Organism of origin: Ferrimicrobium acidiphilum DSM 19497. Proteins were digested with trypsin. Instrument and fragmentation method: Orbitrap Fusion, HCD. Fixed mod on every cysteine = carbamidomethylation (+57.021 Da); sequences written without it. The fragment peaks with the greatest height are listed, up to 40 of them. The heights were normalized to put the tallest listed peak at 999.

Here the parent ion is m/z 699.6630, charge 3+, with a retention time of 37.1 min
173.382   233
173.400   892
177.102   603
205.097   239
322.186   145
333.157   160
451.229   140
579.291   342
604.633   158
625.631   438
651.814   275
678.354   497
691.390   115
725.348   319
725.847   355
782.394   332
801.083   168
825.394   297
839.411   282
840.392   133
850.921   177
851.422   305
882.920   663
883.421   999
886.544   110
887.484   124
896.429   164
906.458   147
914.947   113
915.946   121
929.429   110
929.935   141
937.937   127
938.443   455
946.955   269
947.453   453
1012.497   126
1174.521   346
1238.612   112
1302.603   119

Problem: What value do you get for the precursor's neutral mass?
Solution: The neutral mass is 2095.967 Da, from (m/z − 1.00728) × 3.

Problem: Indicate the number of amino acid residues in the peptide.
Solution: 17 residues.

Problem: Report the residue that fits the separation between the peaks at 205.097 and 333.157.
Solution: The gap amounts to 128.060; the matching residue is glutamine (Q) at residue mass 128.059.

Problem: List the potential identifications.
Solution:
#1 GFQSDIFKDYAM[+15.9949]VQEFR	confident, 99%

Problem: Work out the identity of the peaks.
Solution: 177.102 a2; 205.097 b2; 322.186 y2; 333.157 b3; 451.229 y3; 579.291 y4; 651.814 y10^2; 678.354 y5; 725.348 y11^2; 725.847 y11^2 M+1; 825.394 y6; 839.411 y13^2; 850.921 y14-64^2; 851.422 y14-64^2 M+1; 882.920 y14^2; 883.421 y14^2 M+1; 896.429 y7; 914.947 y15-64^2; 937.937 y15-18^2; 938.443 y15-17^2; 946.955 y15^2; 947.453 y15^2 M+1; 1174.521 y9; 1238.612 y10-64; 1302.603 y10

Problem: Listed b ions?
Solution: b2 and b3.

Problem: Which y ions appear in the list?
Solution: y2, y3, y4, y5, y6, y7, y9, y10, y11, y13, y14 and y15.